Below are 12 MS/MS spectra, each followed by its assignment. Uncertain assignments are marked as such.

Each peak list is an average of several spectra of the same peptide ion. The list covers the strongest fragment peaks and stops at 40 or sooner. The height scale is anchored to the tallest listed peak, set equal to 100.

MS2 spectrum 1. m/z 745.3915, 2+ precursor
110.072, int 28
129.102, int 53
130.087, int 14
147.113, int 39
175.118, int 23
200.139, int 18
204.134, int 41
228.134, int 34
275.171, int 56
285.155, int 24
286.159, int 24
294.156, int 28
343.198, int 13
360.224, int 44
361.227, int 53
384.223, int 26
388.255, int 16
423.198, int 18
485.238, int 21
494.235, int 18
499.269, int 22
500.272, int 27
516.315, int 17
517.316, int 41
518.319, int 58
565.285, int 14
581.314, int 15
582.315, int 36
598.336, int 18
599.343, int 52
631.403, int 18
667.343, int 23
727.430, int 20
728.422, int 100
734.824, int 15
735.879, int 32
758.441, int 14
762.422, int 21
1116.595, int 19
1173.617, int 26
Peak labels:
y1: 147.113
y2: 204.134
y3: 275.171
y4: 388.255
y8: 758.441
y13(2+): 667.343
b3: 294.156
b4: 423.198
y1-NH3: 130.087
y6-NH3: 599.343
a2: 129.102
H immonium: 110.072
Interpretation: GVHEGH(ox)VAAEVIAGK - 98%
Bond coverage: 8 of 14
Protein match: Dihydrolipoyl dehydrogenase (lpdA, P0A9P0)

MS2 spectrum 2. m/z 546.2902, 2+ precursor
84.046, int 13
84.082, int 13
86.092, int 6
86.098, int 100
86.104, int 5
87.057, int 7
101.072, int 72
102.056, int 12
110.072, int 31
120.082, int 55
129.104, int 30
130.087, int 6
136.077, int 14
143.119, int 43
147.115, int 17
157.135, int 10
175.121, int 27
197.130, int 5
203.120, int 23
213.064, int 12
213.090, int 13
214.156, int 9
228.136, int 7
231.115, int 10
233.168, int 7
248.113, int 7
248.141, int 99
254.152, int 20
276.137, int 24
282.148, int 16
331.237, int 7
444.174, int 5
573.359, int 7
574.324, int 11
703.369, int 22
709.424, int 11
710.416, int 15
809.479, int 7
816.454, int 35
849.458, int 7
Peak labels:
y1: 147.115
y3: 331.237
y5: 574.324
y6: 703.369
y7: 816.454
b2: 276.137
y1-H2O: 129.104
y1-NH3: 130.087
a1: 101.072
a2: 248.141
internal-EENA: 444.174
E-H2O immonium: 84.046
K-NH3 immonium: 84.082
L/I immonium: 86.098
N immonium: 87.057
E immonium: 102.056
F immonium: 120.082
Interpretation: (cam)-AFIEENALK - 99%
Bond coverage: 5 of 8
Protein match: DNA gyrase subunit B (gyrB, P0AES6)

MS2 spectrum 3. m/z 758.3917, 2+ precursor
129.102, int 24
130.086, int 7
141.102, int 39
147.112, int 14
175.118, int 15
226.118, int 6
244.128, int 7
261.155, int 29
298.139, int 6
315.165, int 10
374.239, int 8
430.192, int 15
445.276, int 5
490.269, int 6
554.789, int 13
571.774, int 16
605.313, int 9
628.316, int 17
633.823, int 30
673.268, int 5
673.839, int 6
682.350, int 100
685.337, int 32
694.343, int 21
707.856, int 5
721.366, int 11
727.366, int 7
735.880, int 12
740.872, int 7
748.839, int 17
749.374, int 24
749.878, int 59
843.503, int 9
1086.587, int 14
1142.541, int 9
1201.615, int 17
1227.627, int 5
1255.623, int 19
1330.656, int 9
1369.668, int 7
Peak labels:
y1: 147.112
y2: 261.155
y3: 374.239
y4: 445.276
y7: 843.503
y9: 1086.587
y10: 1201.615
y11: 1330.656
b2: 315.165
b3: 430.192
b9: 1142.541
b9(2+): 571.774
b10: 1255.623
b10(2+): 628.316
b11: 1369.668
b11(2+): 685.337
y1-H2O: 129.102
y1-NH3: 130.086
y2-NH3: 244.128
b2-NH3: 298.139
a10: 1227.627
prec-NH3(2+): 749.878
Interpretation: (cam)-KEDNELREALNK - 60%; alternatively KE(cam)DNELREALNK - 25%; alternatively K(cam)EDNELREALNK - 10%
Protein match: Histidine-binding periplasmic protein (hisJ, P0AEU0)

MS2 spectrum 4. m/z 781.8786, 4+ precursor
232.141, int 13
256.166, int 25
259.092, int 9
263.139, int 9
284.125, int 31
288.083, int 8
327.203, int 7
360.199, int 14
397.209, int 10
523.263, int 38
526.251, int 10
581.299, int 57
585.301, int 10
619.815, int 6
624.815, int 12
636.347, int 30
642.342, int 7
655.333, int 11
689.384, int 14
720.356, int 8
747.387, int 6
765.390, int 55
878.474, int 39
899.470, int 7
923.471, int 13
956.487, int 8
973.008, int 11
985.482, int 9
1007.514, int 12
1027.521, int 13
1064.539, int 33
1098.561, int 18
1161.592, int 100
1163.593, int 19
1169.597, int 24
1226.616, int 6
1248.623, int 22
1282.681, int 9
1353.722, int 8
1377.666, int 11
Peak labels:
y2: 232.141
y3: 360.199
y4: 523.263
y5: 636.347
y6: 765.390
y7: 878.474
y8: 1007.514
y9: 1064.539
y10: 1161.592
y10(2+): 581.299
y11: 1248.623
y11(2+): 624.815
y12: 1377.666
b3: 256.166
b13-CH4SO: 1098.561
b15-CH4SO: 1282.681
internal-EE: 259.092
internal-PGE: 284.125
internal-PGEI: 397.209
internal-PGEIE: 526.251
Interpretation: IAAGASAVM(ox)VGSMLAGT(gg)EESPGEIELYQGR - 55%; alternatively IAAGASAVMVGSM(ox)LAGT(gg)EESPGEIELYQGR - 35%
Protein match: Inosine-5'-monophosphate dehydrogenase (guaB, P0ADG7)

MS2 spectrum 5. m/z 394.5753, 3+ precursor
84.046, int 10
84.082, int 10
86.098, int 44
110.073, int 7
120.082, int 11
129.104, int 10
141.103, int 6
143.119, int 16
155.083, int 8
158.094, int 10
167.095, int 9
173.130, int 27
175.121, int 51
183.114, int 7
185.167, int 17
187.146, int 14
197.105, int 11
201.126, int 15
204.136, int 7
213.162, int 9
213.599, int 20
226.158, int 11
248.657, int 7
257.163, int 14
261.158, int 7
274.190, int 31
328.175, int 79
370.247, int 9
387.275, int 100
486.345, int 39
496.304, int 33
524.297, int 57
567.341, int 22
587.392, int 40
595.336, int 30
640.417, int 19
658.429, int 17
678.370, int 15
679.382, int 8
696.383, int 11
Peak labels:
y1: 175.121
y2: 274.190
y3: 387.275
y4: 486.345
y5: 587.392
y6: 658.429
b3: 328.175
b5: 524.297
b6: 595.336
b7: 696.383
y1-NH3: 158.094
y2-NH3: 257.163
y3-NH3: 370.247
y6-H2O: 640.417
b7-H2O: 678.370
a5: 496.304
a6: 567.341
internal-GP: 155.083
internal-TV-CO: 173.130
internal-TV-H2O: 183.114
internal-VL-CO: 185.167
internal-TV: 201.126
internal-VL: 213.162
L/I immonium: 86.098
b7-H2O M+1: 679.382
Interpretation: (cam)-GRGPVATVLVR - 99%
Bond coverage: 7 of 10
Protein match: Translation initiation factor IF-2 (infB, P0A705)

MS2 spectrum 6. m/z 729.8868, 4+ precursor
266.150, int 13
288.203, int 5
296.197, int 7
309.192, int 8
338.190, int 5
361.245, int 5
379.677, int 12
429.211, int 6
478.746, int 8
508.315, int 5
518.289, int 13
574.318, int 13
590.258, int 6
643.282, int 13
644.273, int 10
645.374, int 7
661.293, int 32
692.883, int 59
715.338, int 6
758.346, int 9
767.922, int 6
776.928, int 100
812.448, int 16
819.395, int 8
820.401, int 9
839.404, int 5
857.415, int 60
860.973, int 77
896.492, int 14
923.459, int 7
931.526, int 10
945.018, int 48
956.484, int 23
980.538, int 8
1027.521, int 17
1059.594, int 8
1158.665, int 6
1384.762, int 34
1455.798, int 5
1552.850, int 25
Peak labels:
y3: 361.245
y4: 508.315
y5: 645.374
b6: 590.258
b7: 661.293
b8: 758.346
b9: 857.415
b10: 956.484
b11: 1027.521
b7-H2O: 643.282
b7-NH3: 644.273
b9-H2O: 839.404
internal-PAP: 266.150
internal-PVV: 296.197
Interpretation: FGQGEAAPVVAPAPAPAPEVQTK(cm)HFTLK - 90%
Bond coverage: 9 of 27
Protein match: Outer membrane protein A (ompA, P0A910)

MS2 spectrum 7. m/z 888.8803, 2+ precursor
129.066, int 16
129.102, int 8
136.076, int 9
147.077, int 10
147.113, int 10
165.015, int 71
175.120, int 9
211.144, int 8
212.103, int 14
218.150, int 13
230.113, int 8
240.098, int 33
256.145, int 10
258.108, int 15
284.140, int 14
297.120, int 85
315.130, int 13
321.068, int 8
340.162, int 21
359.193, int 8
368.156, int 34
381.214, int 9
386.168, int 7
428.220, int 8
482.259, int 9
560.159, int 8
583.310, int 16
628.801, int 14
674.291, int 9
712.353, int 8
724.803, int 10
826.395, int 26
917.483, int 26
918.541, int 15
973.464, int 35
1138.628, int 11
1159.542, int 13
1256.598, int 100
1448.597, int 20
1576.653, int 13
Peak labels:
y1: 147.113
y2: 218.150
y3: 381.214
y4: 482.259
y5: 583.310
y6: 712.353
y7: 826.395
y8: 973.464
y9: 1159.542
y10: 1256.598
y10(2+): 628.801
b2: 258.108
b3: 315.130
b4: 386.168
y1-H2O: 129.102
b2-H2O: 240.098
b3-H2O: 297.120
b4-H2O: 368.156
a2: 230.113
internal-GA: 129.066
internal-PW-CO: 256.145
internal-PW: 284.140
internal-PWFNE: 674.291
Y immonium: 136.076
Interpretation: EQGAC(diox)PWFNETTYAK - 99%
Bond coverage: 13 of 14
Protein match: Ribonucleoside-diphosphate reductase 1 subunit alpha (nrdA, P00452)

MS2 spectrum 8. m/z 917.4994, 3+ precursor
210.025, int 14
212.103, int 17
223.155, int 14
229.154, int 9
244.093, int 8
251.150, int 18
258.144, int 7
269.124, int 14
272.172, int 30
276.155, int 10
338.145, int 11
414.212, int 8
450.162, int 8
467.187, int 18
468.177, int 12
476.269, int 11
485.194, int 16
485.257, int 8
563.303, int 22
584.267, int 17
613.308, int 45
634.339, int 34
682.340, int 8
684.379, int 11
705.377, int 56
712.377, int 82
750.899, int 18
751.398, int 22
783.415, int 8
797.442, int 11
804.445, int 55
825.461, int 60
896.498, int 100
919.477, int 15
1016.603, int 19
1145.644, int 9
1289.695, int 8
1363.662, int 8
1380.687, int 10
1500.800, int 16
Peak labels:
y2: 276.155
y4: 476.269
y5: 563.303
y6: 634.339
y7: 705.377
y8: 804.445
y10: 1016.603
y11: 1145.644
y13: 1289.695
y15: 1500.800
y15(2+): 750.899
y2-H2O: 258.144
internal-PNG: 269.124
internal-HIY: 414.212
internal-PNGSE: 485.194
internal-HIYA: 485.257
internal-PNGSEV: 584.267
y15(2+) M+1: 751.398
Interpretation: TPRHIYAQVIAPNGSEVLVAASTVEK - 90%
Bond coverage: 10 of 25
Protein match: Large ribosomal subunit protein uL18 (rplR, P0C018)

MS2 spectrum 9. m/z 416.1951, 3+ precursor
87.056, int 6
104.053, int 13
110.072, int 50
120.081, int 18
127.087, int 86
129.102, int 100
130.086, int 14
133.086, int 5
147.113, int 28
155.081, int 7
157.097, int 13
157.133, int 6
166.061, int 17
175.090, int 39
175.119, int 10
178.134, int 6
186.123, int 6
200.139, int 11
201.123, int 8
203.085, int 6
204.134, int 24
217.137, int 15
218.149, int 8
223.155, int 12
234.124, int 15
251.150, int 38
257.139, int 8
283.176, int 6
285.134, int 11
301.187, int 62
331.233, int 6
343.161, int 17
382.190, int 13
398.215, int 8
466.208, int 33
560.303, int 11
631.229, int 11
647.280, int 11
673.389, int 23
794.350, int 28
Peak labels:
y1: 147.113
y2: 204.134
y3: 301.187
y6: 647.280
y7: 794.350
y8(2+): 466.208
b2: 203.085
y1-H2O: 129.102
y1-NH3: 130.086
y2-H2O: 186.123
y3-H2O: 283.176
a2: 175.090
internal-PG-CO: 127.087
internal-PG: 155.081
internal-LH-CO: 223.155
internal-LH: 251.150
internal-HF-CO: 257.139
internal-HF: 285.134
internal-MLH: 382.190
internal-LHF: 398.215
N immonium: 87.056
M immonium: 104.053
H immonium: 110.072
F immonium: 120.081
Interpretation: AMLHFCENPGK - 99%
Bond coverage: 7 of 10
Protein match: Aerobic respiration control protein ArcA (arcA, P0A9Q1)

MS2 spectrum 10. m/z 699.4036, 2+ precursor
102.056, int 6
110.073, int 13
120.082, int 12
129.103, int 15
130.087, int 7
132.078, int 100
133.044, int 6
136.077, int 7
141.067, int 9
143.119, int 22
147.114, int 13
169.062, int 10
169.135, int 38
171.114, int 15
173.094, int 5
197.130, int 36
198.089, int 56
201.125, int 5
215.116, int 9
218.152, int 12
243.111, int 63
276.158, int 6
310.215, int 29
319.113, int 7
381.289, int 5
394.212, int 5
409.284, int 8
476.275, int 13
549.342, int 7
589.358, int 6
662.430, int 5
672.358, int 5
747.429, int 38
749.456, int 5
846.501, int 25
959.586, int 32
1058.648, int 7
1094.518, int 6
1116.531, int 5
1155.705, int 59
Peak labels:
y1: 147.114
y2: 276.158
y4: 476.275
y5: 589.358
y7: 747.429
y8: 846.501
y9: 959.586
y10: 1058.648
y11: 1155.705
b2: 243.111
y1-H2O: 129.103
y1-NH3: 130.087
a2: 215.116
internal-PVL: 310.215
internal-PVLV: 409.284
E immonium: 102.056
Interpretation: (cam)-GQPVLVGTISIEK - 99%
Bond coverage: 9 of 12
Protein match: Protein translocase subunit SecA (secA, P10408)

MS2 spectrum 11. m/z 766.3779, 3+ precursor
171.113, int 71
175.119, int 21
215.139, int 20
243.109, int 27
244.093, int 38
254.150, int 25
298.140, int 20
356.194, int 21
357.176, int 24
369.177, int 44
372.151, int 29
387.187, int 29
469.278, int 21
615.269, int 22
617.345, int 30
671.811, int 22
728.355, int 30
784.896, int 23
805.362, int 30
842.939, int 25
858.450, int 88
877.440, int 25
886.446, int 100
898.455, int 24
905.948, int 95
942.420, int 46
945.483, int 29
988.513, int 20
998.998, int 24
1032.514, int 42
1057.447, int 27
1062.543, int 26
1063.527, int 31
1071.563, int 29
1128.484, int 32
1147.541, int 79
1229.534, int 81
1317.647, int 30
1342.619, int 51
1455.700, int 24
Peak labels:
y1: 175.119
y7: 805.362
y8: 942.420
y9: 1057.447
y10: 1128.484
y11: 1229.534
y11(2+): 615.269
y12: 1342.619
y12(2+): 671.811
y13: 1455.700
y13(2+): 728.355
y14(2+): 784.896
b2: 171.113
b4: 387.187
b4-H2O: 369.177
internal-GNA: 243.109
internal-GGQ(deam): 244.093
internal-GGQ(deam)L: 357.176
internal-GNAE: 372.151
Interpretation: AVESVGGQ(deam)LLITADHGNAEQMR - 99%
Bond coverage: 11 of 21
Protein match: 2,3-bisphosphoglycerate-independent phosphoglycerate mutase (gpmI, P37689)

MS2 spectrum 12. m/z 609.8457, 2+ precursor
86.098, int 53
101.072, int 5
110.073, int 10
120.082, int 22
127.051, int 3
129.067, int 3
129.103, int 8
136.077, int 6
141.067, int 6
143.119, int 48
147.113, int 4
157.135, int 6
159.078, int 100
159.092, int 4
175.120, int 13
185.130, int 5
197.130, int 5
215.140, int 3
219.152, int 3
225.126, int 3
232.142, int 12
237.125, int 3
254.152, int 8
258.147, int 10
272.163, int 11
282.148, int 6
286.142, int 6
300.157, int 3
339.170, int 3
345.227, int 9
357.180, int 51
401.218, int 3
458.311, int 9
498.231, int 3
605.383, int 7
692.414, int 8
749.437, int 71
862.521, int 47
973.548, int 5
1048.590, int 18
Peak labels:
y1: 175.120
y2: 232.142
y3: 345.227
y4: 458.311
y5: 605.383
y6: 692.414
y7: 749.437
y8: 862.521
b1: 129.067
b3: 357.180
y9-H2O: 973.548
b3-H2O: 339.170
a1: 101.072
internal-IGS: 258.147
internal-EIG-H2O: 282.148
internal-EIG: 300.157
L/I immonium: 86.098
F immonium: 120.082
Interpretation: (cam)-AVEIGSFLLGR - 75%; alternatively AVE(cam)IGSFLLGR - 20%
Protein match: Tryptophanase (tnaA, P0A853)

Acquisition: Sample species: Escherichia coli. MS2 fragmentation method: HCD.